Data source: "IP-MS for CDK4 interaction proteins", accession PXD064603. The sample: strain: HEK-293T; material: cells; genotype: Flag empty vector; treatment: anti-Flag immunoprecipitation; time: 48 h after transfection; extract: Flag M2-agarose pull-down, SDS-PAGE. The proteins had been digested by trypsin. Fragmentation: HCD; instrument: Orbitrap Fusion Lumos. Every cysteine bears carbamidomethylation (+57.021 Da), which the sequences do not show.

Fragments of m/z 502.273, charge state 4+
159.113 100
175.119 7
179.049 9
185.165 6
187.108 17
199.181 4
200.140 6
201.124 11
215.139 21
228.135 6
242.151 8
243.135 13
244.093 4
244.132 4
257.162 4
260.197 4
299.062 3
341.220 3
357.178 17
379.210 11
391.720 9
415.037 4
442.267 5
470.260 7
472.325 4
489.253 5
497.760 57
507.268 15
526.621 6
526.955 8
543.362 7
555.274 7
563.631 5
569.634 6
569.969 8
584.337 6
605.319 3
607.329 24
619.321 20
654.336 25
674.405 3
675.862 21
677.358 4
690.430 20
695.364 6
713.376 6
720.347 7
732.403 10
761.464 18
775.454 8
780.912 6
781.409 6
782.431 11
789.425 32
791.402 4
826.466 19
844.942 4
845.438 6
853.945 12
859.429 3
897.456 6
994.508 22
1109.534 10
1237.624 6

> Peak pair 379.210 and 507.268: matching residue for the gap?
That is a gap of 128.058, so it matches glutamine (Q) (residue mass 128.059).

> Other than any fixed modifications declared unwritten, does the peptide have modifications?
No, none to report.

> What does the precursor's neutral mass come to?
2005.063 Da, from (m/z − 1.00728) × 4.

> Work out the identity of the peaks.
159.113,a2
497.760,y8++
789.425,y13++
654.336,y5
607.329,y15+++
994.508,y8
215.139,int. LE-CO
675.862,y11++
619.321,y10++
357.178,int. LEN
187.108,b2
507.268,y4
243.135,int. LE
853.945,y14++
379.210,y3
782.431,y6
1109.534,y9
732.403,y12++
391.720,y6++
526.955,y13+++ isotope
569.969,y14+++ isotope
470.260,int. LENL
555.274,y9++
175.119,y1
200.140,int. NL-CO
1237.624,y10
228.135,int. NL
781.409,y13-NH3++ isotope
526.621,y13+++
845.438,y14-NH3++
569.634,y14+++
780.912,y13-NH3++
897.456,y7
844.942,y14-H2O++
244.093,int. EN
341.220,int. NLI

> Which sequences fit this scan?
  SVLENLIKDPDKFQFGR - almost certain, 99%

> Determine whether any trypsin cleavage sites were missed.
2, located after K8 and K12.

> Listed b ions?
b2.

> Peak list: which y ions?
y1, y3, y4, y5, y6, y7, y8, y9, y10, y11, y12, y13, y14 and y15.